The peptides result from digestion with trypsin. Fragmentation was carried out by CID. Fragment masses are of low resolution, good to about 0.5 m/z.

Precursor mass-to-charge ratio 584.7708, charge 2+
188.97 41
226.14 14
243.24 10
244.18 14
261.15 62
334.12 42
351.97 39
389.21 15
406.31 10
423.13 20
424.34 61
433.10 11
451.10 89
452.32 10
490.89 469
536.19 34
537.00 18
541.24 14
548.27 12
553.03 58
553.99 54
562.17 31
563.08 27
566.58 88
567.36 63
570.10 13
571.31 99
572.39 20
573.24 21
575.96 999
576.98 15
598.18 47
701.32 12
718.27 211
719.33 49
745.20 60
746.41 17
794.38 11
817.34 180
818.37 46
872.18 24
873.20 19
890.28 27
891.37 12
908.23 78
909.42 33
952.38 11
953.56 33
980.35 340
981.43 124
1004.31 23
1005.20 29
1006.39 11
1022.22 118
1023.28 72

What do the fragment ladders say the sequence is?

The neutral mass of the precursor (m/z 584.7708, 2+) is 1167.527 Da.

y ions in order from the C-terminus, measured from water plus a proton (19.018):
y2 261.15: +242.13 = a gap, perhaps E + L/I, or K/Q + N
y4 571.31: +310.16 = a gap, perhaps F + Y, or M(+15.99) + Y
y5 718.27: +146.96 = tentatively F, or M(+15.99)
y6 817.34: +99.07 = V
y7 980.35: +163.01 = Y
Difference between MH+ and the last y ion: 188.18 = a gap, perhaps G + M, or S + T

b series, read from the N-terminus, starting from a proton (1.007):
b2 188.97: +187.96 = a gap, perhaps G + M, or S + T
b3 351.97: +163.00 = Y
b4 451.10: +99.13 = V
b5 598.18: +147.08 = tentatively F, or M(+15.99)
b6 745.20: +147.02 = F
b7 908.23: +163.03 = Y
b8 1022.22: +113.99 = N
From the end of the b ladder to the whole peptide (MH+, less water): 128.30 = K/Q

The steps fix [187.96 Da]YV[147.08 Da]FYN(K/Q), where a mass stands for residues that they leave open.

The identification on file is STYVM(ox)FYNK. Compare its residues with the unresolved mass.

Gap 187.96 -> ST (188.080)
Gap 147.08 -> M(ox) (147.035)
Calculated mass 1167.527 Da; observed 1167.527 Da.

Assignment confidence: high, 99%
Explained peaks:
188.97,b2
261.15,y2
334.12,b3-H2O
351.97,b3
451.10,b4
490.89,y7²⁺
571.31,y4
572.39,y4 iso1
575.96,precursor-H2O²⁺
598.18,b5
718.27,y5
719.33,y5 iso1
745.20,b6
817.34,y6
818.37,y6 iso1
890.28,b7-H2O
891.37,b7-H2O iso1
908.23,b7
909.42,b7 iso1
980.35,y7
981.43,y7 iso1
1004.31,b8-H2O
1022.22,b8
1023.28,b8 iso1